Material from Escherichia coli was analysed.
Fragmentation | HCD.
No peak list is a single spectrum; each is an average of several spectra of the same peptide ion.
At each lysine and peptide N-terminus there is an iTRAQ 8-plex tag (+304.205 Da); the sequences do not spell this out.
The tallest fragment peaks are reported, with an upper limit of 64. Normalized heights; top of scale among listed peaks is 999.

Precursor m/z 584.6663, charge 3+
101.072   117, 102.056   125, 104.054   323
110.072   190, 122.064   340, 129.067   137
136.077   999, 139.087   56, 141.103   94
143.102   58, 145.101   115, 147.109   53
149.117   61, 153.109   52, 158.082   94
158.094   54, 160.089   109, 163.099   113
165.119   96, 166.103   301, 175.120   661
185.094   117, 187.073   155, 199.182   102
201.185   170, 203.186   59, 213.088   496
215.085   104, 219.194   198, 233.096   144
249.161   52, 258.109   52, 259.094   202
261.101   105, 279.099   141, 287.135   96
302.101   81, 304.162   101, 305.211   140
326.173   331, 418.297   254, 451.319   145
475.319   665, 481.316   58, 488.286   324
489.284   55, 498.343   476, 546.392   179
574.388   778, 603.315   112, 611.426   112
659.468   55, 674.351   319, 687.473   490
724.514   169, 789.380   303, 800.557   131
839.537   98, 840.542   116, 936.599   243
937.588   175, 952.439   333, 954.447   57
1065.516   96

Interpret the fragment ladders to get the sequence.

The precursor appears at m/z 584.6663 with charge 3+; its neutral mass is 1750.977 Da.

y series, C-terminal end first, starting from the mass of water plus a proton (19.018):
y1 175.120: +156.102 = R
y2 304.162: +129.042 = E
y4 488.286: +184.124 = a gap, perhaps A + L/I
y5 603.315: +115.029 = D
y6 674.351: +71.036 = A
y7 789.380: +115.029 = D
y8 952.439: +163.059 = Y
y9 1065.516: +113.077 = L/I
Last y -> MH+ (whole peptide): 686.47 = residues left unassigned

With a proton (1.007) as the starting point, the b ladder from the N-terminus reads:
b1 418.297: +417.290 = L/I with the terminal +304.21
b2 475.319: +57.022 = G
b3 574.388: +99.069 = V
b4 687.473: +113.085 = L/I
b5 800.557: +113.084 = L/I

These steps get as far as LGVLLYDAD[184.124 Da]ER, leaving the gaps open. L stands for leucine or isoleucine, which have the same mass.

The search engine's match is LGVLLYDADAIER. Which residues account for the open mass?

Gap 184.124 -> AI (184.121)
The peptide's calculated mass is 1750.977 Da.

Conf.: high, 99%
Peak identities: {"imm. Y": 136.08, "b3": 574.39, "b2": 475.32, "y1": 175.12, "b4": 687.47, "y8": 952.44, "y4": 488.29, "y6": 674.35, "y7": 789.38, "b1": 418.30, "a3": 546.39, "internal DA": 187.07, "internal YD": 279.10, "whole tag": 305.21, "b5": 800.56, "imm. E": 102.06, "y5": 603.32, "y2": 304.16, "y2-NH3": 287.14, "y9": 1065.52, "internal DAD": 302.10, "y4 isotope": 489.28, "y1-NH3": 158.09, "internal ADA": 258.11}